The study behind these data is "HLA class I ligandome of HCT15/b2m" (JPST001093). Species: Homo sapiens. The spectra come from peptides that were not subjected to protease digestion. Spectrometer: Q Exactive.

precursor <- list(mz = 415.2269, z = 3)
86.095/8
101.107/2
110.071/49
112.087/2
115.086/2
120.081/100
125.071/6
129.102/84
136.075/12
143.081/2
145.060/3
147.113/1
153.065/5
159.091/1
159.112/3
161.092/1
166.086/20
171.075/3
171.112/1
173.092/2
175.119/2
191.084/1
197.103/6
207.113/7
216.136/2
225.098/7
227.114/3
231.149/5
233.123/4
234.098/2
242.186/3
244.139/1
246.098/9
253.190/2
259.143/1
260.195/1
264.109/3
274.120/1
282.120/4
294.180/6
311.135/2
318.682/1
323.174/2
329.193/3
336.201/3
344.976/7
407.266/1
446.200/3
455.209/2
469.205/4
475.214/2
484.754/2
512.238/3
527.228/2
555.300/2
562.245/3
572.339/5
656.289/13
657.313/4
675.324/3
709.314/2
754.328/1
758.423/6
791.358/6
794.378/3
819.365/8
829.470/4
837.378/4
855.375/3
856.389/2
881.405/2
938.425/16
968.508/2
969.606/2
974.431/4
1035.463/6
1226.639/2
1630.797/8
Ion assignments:
166.09	y1
294.18	y2
407.27	y3
968.51	y9
484.75	y9^2
259.14	b2-NH3
101.11	a1
86.10	imm L/I
120.08	imm F
Rank 1: KFSGSSKDLKF [probable]
Modified residues: none | Calculated mass: 1242.6608 Da | Matched intensity: 27% | Bond coverage: 4 of 10 | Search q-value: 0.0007 | Protein match: SMC5-SMC6 complex localization factor protein 1 (SLF1, Q9BQI6) | Protein positions: 269-279 | Residues whose order the peaks leave open: K1-F2, S3-D8